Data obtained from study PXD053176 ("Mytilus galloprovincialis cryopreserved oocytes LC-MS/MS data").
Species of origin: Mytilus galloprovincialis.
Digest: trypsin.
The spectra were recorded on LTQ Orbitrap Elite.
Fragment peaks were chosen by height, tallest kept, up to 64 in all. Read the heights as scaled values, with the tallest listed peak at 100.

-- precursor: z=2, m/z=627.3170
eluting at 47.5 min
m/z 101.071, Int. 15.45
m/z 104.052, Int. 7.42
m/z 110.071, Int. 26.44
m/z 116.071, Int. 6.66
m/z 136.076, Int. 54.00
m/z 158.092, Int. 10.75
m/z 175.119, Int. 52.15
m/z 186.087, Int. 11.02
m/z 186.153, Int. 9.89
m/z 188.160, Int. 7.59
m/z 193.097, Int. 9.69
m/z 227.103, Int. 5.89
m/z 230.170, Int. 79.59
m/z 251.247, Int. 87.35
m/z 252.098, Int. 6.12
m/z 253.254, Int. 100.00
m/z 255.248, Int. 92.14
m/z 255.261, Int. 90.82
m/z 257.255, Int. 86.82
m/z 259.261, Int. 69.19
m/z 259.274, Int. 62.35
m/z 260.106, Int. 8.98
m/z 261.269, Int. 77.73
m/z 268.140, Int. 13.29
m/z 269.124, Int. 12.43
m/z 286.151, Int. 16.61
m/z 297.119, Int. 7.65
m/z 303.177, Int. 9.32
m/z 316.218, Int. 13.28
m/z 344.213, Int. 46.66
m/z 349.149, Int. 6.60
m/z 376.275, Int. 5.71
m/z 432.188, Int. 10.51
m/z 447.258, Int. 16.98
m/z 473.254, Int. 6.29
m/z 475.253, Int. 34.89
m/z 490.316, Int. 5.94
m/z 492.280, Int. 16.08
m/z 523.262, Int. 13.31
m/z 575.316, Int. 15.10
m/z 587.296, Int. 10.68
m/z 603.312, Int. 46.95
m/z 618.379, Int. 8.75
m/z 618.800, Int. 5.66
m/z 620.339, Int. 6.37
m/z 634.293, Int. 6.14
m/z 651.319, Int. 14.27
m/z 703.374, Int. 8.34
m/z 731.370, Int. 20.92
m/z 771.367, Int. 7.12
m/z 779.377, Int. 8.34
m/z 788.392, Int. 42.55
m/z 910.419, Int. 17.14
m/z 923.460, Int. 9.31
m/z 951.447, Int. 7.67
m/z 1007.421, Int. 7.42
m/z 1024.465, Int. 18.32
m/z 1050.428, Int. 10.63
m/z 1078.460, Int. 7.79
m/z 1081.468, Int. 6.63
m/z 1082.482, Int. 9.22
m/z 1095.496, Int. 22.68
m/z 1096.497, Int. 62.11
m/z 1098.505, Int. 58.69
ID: (+229.16)-NMQQGYQR, firm
Modified residues: a TMT 6/10/11-plex tag on the N-terminus; Calculated monoisotopic mass: 1252.6185 Da; Cleavages seen: 7 of 7; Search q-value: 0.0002; Taxon: Mytilus galloprovincialis; Precursor neutral mass: 1252.619 Da
Ion assignments:
y1 +R	175.119
y2 +Q	303.177
y4 +GY	523.262
y5 +Q	651.319
y6 +Q	779.377
y7 +M	910.419
b1 +(+229.16)-N	344.213
b2 +M	475.253
b3 +Q	603.312
b4 +Q	731.370
b5 +G	788.392
b6 +Y	951.447
y1-NH3	158.092
y2-NH3	286.151
y5-NH3	634.293
b5-NH3	771.367
a1	316.218
a2	447.258
a3	575.316
a4	703.374
a6	923.460
precursor-NH3++	618.800
internal QGY	349.149
Imm-Q	101.071
Imm-M	104.052
Imm-Y	136.076
tag ion	230.170